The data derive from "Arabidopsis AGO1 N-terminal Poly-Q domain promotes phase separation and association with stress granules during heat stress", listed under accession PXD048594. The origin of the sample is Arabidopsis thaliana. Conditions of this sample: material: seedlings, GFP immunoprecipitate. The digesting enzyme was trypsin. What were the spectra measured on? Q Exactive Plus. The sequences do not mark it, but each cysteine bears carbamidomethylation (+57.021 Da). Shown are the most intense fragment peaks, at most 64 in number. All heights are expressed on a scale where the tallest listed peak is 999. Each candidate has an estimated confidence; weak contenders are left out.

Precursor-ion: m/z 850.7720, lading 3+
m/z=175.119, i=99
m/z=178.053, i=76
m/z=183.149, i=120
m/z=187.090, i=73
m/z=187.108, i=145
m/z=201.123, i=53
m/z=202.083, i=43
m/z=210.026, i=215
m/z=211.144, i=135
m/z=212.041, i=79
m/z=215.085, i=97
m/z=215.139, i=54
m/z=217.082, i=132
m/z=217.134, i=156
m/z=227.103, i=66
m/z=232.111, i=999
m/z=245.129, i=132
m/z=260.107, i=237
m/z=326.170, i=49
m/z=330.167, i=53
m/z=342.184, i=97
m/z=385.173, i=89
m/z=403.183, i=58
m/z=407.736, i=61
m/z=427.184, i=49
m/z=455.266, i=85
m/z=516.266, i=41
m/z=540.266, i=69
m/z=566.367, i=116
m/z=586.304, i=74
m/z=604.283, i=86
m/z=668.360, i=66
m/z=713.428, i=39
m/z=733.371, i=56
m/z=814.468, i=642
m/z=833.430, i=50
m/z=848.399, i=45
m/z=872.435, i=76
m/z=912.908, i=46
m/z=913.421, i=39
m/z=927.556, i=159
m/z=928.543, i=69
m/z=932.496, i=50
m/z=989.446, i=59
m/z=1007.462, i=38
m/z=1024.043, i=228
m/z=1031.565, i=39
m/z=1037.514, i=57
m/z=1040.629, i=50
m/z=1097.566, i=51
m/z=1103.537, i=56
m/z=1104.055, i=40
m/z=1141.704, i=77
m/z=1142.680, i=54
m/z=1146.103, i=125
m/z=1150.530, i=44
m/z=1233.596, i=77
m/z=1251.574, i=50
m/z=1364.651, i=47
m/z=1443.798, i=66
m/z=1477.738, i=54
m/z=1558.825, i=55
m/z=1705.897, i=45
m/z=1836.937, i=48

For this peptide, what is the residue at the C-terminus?
Lysine, K.

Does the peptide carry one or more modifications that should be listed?
No, none to report.

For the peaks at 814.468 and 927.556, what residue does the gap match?
Measured gap 113.088 versus residue mass 113.084: a match to leucine or isoleucine (L/I).

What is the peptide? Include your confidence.
CVPFPLMFDSSQTLLPAEELKK
How sure: 99%

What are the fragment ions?
- 232.11: a2
- 814.47: y7
- 260.11: b2
- 1024.04: y18^2+
- 927.56: y8
- 217.13: internal PF-28
- 211.14: internal PL
- 245.13: internal PF
- 1146.10: y20^2+
- 183.15: internal PL-28
- 342.18: internal PLM
- 604.28: internal PLMFD
- 455.27: y8-18^2+
- 586.30: internal PFPLM
- 540.27: internal PAEEL
- 1443.80: y13
- 668.36: internal PAEELK
- 407.74: y7^2+
- 733.37: internal PFPLMF
- 1558.83: y14
- 215.14: internal TL
- 1097.57: y19^2+
- 1040.63: y9
- 427.18: internal PAEE
- 1836.94: y16
- 1705.90: y15